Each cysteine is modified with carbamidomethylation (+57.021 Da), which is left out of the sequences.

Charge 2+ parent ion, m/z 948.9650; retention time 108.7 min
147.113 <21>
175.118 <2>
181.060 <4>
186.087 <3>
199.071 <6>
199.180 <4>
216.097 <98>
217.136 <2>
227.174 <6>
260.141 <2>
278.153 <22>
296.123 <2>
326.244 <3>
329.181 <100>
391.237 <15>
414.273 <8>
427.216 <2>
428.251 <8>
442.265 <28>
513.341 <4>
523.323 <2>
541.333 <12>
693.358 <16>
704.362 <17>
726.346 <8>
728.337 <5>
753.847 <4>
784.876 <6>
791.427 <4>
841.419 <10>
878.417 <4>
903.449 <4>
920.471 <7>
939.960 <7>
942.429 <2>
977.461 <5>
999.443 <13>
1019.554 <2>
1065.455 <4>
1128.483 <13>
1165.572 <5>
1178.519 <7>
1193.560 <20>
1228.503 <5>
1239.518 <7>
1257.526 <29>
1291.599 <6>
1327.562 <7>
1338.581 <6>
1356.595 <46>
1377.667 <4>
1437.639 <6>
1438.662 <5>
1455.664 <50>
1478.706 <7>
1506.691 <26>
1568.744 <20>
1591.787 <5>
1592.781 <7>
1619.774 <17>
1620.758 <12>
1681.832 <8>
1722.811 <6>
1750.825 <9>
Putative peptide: SQLIVVEEGSEPSELMK, carrying a sodium ion in place of a proton (+21.982 Da) at an undetermined site - 0.90
Protein: Scinderin (Scin, Q60604)
Protein's organism: Mus musculus
Peak annotations: y1 at 147.113 | b2-NH3 at 199.071 | LI-CO internal at 199.180 | b2 at 216.097 | LI internal at 227.174 | y2-H2O at 260.141 | y2 at 278.153 | LIV internal at 326.244 | b3 at 329.181 | y3 at 391.237 | a4 at 414.273 | PSEL internal at 427.216 | b4 at 442.265 | a5 at 513.341 | b5-H2O at 523.323 | b5 at 541.333 | y6 at 704.362 | y13 2+ at 728.337 | y14 2+ at 784.876 | b7 at 791.427 | y15 2+ at 841.419 | b8-NH3 at 903.449 | b8 at 920.471 | parent-H2O 2+ at 939.960 | y9 at 977.461 | a11 at 1165.572 | b11 at 1193.560 | y11-H2O at 1239.518 | y11 at 1257.526 | y12-H2O at 1338.581 | y12 at 1356.595 | y13 at 1455.664 | a14 at 1478.706 | b14 at 1506.691 | y14 at 1568.744 | a15 at 1591.787 | a15 13C at 1592.781 | b15 at 1619.774 | y15 at 1681.832 | a16 at 1722.811 | b16 at 1750.825

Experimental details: Taxonomy: Mus musculus. Sample details: strain: Pkd1 flox/flox; Pax8rtTA; TetOCre; material: primary kidney cell culture; extract: anti-Anks3 immunoprecipitate, 75 kDa gel band. The protease used was trypsin. Analysis was carried out on Q Exactive Plus.